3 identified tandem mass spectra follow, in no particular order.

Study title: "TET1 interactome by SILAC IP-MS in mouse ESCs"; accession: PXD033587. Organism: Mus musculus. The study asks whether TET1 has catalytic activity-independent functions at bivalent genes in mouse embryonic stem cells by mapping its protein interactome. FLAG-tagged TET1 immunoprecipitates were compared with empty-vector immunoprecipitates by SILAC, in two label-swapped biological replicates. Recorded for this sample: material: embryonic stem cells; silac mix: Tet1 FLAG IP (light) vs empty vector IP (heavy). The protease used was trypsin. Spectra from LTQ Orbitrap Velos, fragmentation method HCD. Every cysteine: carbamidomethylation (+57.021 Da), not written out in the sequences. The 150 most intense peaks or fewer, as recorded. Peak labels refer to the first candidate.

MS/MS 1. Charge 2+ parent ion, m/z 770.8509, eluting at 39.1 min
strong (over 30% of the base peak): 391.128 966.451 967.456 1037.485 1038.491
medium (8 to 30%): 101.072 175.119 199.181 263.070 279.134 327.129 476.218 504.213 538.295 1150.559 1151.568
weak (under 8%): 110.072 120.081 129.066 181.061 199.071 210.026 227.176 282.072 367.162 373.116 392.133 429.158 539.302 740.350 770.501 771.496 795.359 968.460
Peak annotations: 175.12 -> y1 +R | 538.30 -> y4 +YSL | 740.35 -> y6 +SD | 966.45 -> y8 +PE | 1037.49 -> y9 +A | 1150.56 -> y10 +I | 263.07 -> b2 +M[+15.9949]D | 391.13 -> b3 +Q | 504.21 -> b4 +I | 199.07 -> b2-CH4SO | 327.13 -> b3-CH4SO | 373.12 -> b3-H2O | 476.22 -> a4 | 429.16 -> int. PESD | 101.07 -> immonium Q | 392.13 -> b3 13C | 539.30 -> y4 13C | 967.46 -> y8 13C | 968.46 -> y8 13C2 | 1038.49 -> y9 13C | 1151.57 -> y10 13C
Peptide candidates: {"M[+15.9949]DQIAPESDYSLR": 0.99}
Elemental formula: C64H101N17O25S
Precursor mass error: -0.2 ppm
Share of listed intensity explained: 87%
Measured neutral mass: 1539.687 Da

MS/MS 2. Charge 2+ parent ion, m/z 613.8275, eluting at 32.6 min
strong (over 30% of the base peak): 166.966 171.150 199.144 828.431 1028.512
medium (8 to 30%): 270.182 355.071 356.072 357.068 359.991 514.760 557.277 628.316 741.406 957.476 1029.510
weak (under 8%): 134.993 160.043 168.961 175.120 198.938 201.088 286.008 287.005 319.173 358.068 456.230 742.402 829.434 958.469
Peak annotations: 175.12 -> y1 +R | 319.17 -> y3 +SG | 456.23 -> y4 +H | 557.28 -> y5 +T | 628.32 -> y6 +A | 741.41 -> y7 +L | 828.43 -> y8 +S | 957.48 -> y9 +E | 1028.51 -> y10 +A | 514.76 -> y10^2+ | 199.14 -> b2 +VV | 270.18 -> b3 +A | 171.15 -> a2 | 201.09 -> int. AE | 829.43 -> y8 13C | 1029.51 -> y10 13C
Peptide candidates: {"VVAESLATHSGR": 0.99}
Elemental formula: C51H87N17O18
Precursor mass error: -0.9 ppm
Share of listed intensity explained: 59%
Measured neutral mass: 1225.640 Da

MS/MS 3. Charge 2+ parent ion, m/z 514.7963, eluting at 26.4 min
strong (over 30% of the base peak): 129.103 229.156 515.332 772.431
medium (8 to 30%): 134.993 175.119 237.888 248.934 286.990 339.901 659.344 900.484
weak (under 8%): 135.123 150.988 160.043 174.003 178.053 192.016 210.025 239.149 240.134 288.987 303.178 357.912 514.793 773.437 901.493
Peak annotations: 175.12 -> y1 +R | 303.18 -> y2 +Q | 659.34 -> y5 +EQV | 772.43 -> y6 +I | 900.48 -> y7 +Q | 239.15 -> b2-H2O | 240.13 -> b2-NH3 | 514.79 -> precursor^2+ | 773.44 -> y6 13C | 901.49 -> y7 13C
Peptide candidates: {"KQIEQVQR": 0.99}
Elemental formula: C43H77N15O14
Precursor mass error: +0.6 ppm
Share of listed intensity explained: 26%
Measured neutral mass: 1027.578 Da